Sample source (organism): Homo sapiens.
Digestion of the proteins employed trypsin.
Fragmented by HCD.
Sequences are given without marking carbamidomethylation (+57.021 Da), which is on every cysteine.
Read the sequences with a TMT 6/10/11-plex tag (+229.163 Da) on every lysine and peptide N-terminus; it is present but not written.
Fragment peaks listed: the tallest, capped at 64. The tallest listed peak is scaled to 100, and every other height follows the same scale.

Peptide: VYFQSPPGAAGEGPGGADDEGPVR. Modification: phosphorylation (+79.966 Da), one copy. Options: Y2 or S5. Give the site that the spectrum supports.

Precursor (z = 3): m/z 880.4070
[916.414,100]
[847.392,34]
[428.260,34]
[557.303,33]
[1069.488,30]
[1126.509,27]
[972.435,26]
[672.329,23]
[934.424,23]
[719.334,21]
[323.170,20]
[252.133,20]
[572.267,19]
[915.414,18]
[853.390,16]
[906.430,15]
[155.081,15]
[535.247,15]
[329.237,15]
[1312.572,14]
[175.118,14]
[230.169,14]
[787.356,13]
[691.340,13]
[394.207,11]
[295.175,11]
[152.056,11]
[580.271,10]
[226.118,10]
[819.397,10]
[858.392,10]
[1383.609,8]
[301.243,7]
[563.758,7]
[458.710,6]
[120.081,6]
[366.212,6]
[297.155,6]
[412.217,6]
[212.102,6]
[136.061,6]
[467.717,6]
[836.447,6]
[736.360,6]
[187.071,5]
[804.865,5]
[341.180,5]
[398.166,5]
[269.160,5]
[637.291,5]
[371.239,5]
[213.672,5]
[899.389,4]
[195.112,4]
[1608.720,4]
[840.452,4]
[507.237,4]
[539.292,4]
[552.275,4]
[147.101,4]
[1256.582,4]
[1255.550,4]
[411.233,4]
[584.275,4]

Y2 is the site: VY[+79.9663]FQSPPGAAGEGPGGADDEGPVR. What is seen for b2 at 572.267, b3 at 719.334 and b4 at 847.392 fits Y2 and does not fit S5.

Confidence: 0.99
Matched peaks:
- 916.41: b5-H2O
- 847.39: b4
- 428.26: y4
- 557.30: y5
- 1069.49: y11
- 1126.51: y12
- 972.44: y10
- 672.33: y6
- 934.42: b5
- 719.33: b3
- 323.17: internal PPGA
- 252.13: internal PPG
- 572.27: b2
- 915.41: y9
- 853.39: y19(2+)
- 906.43: a5
- 155.08: internal PG
- 535.25: y11(2+)
- 329.24: b1
- 1312.57: y14
- 175.12: y1
- 230.17: tag ion
- 787.36: y7
- 691.34: a3
- 394.21: internal PPGAA
- 226.12: internal PGA
- 819.40: a4
- 858.39: y8
- 1383.61: y15
- 301.24: a1
- 563.76: y12(2+)
- 120.08: imm(F)
- 297.16: internal PGAA
- 212.10: internal GPG
- 187.07: internal GE
- 804.87: y18(2+)
- 398.17: internal PGGAD
- 371.24: y3
- 195.11: internal PP
- 1608.72: y18
- 539.29: y5-H2O
- 1256.58: b9
- 1255.55: y13
- 411.23: y4-NH3